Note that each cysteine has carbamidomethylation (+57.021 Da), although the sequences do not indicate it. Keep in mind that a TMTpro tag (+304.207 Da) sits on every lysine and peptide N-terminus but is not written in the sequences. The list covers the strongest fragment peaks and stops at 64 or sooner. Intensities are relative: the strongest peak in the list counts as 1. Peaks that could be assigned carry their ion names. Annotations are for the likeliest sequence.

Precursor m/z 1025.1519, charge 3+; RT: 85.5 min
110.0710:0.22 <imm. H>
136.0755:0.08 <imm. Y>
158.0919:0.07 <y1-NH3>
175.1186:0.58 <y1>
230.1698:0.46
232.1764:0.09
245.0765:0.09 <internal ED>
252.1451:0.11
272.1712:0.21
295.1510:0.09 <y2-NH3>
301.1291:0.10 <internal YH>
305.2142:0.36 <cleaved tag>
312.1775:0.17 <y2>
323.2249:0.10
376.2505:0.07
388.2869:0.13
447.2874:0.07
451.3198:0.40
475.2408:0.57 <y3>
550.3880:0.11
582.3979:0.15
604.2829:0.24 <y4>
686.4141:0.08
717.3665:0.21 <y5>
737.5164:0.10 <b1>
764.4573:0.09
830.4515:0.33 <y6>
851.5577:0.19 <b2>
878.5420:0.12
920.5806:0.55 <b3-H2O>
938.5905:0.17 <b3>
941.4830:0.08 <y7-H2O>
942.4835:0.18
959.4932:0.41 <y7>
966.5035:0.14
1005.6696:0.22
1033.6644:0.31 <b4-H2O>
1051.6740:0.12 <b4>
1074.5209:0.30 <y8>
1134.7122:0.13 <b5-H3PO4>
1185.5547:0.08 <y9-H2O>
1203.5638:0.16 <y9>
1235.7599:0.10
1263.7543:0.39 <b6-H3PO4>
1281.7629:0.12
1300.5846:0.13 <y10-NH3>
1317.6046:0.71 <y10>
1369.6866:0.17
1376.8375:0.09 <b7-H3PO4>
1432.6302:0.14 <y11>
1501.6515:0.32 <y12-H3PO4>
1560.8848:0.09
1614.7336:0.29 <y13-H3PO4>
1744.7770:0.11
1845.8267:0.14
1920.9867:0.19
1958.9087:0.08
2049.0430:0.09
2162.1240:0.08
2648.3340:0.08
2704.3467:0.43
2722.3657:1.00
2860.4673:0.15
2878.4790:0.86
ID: KNSIT[Phospho]EIS[Phospho]DNEDELLEYHR (prob. 98%)
PTMs: phosphorylation on T5 and phosphorylation on S8
Formula: C113[13C]14H205N29[15N]4O50P2
Precursor mass error: -0.0 ppm
Share of listed intensity explained: 55%
Bond coverage: 15 of 18
Order not shown by the fragments: T5-S8

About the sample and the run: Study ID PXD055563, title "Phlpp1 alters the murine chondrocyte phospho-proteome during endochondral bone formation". The sample originates from Mus musculus. Sample conditions: material: chondrocytes; extract: phosphopeptide enriched (Fe-NTA); fraction: 12. Proteolytic enzyme: trypsin. Instrument for these spectra: Orbitrap Fusion Lumos.